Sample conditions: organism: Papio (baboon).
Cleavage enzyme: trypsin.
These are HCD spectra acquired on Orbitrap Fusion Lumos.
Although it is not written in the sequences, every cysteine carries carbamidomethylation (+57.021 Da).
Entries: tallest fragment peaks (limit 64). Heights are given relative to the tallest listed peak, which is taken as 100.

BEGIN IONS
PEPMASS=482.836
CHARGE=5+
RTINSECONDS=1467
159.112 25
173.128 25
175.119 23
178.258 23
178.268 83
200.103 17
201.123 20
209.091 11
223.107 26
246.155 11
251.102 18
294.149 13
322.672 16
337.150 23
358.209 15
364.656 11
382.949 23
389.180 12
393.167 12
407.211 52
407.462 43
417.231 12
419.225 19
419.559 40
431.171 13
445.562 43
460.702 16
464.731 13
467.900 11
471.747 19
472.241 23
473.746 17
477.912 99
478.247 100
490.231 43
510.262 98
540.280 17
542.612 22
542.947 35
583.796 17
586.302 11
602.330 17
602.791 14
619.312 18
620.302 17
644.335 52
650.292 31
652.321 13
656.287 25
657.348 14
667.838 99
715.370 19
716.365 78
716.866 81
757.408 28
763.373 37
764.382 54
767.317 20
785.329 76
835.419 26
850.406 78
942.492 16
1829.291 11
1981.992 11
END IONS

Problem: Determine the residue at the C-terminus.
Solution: Residue: lysine (K).

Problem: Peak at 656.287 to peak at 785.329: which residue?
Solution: gap=129.042; residue=glutamate (E); residue mass=129.043

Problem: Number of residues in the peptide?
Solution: The peptide is 23 residues long.

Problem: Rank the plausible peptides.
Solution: GPDKEEEPPPPASHGQGWRPGGK
Match confidence: 99%

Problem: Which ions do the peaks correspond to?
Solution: y_4 at 358.209 | b_7++ at 393.167 | y_13+++ at 445.562 | y_9++ at 471.747 | y_14+++ at 477.912 | y_14+++ isotope at 478.247 | y_15+++ at 510.262 | y_10++ at 540.280 | y_16+++ at 542.612 | y_16+++ isotope at 542.947 | y_11++ at 583.796 | y_12++ at 619.312 | b_6 at 656.287 | y_13++ at 667.838 | y_14++ at 716.365 | y_14++ isotope at 716.866 | y_7 at 757.408 | b_7-H2O at 767.317 | b_7 at 785.329 | y_9 at 942.492

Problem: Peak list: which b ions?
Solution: b6 and b7.

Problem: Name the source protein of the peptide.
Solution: Seipin (BSCL2, A0A096MPF1, Papio anubis), residues 24 to 46.

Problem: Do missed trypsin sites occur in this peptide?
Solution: 1, after K4.